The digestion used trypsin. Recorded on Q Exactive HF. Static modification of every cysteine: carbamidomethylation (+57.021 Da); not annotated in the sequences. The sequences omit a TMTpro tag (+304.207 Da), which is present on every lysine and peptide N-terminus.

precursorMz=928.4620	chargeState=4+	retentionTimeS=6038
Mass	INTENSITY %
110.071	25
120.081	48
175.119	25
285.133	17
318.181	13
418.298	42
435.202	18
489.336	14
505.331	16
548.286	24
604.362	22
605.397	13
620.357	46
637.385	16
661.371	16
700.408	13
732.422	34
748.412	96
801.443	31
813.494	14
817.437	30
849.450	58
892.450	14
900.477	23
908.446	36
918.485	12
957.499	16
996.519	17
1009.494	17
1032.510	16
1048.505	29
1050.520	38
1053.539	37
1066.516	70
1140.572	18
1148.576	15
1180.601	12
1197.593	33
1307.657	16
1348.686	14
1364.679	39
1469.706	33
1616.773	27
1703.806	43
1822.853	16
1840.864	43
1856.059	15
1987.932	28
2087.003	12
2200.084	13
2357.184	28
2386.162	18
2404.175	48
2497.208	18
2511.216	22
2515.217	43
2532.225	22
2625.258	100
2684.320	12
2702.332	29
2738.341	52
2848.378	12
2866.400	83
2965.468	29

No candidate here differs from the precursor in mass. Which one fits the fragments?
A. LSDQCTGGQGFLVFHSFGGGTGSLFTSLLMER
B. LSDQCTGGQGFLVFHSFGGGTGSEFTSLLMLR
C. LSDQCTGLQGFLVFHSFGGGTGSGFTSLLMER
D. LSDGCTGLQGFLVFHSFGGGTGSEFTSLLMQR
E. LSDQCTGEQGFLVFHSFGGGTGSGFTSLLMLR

Candidate C.

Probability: 98%
Peak labels:
H immonium	110.07
F immonium	120.08
y1	175.12
int(FH)	285.13
int(GFL)	318.18
b1	418.30
y3	435.20
b2	505.33
y4	548.29
b3	620.36
y5	661.37
b4	748.41
y7	849.45
b5	908.45
y8	996.52
b6	1009.49
b7-H2O	1048.51
y9	1053.54
b7	1066.52
y10	1140.57
y11	1197.59
b9	1307.66
b10	1364.68
y15	1469.71
y16	1616.77
y17	1703.81
y18-H2O	1822.85
y18	1840.86
y19	1987.93
y20	2087.00
y21	2200.08
y23-H2O	2386.16
y23	2404.18
b21-NH3	2497.21
y24-NH3	2515.22
y24	2532.23
y26-H2O	2684.32
y26	2702.33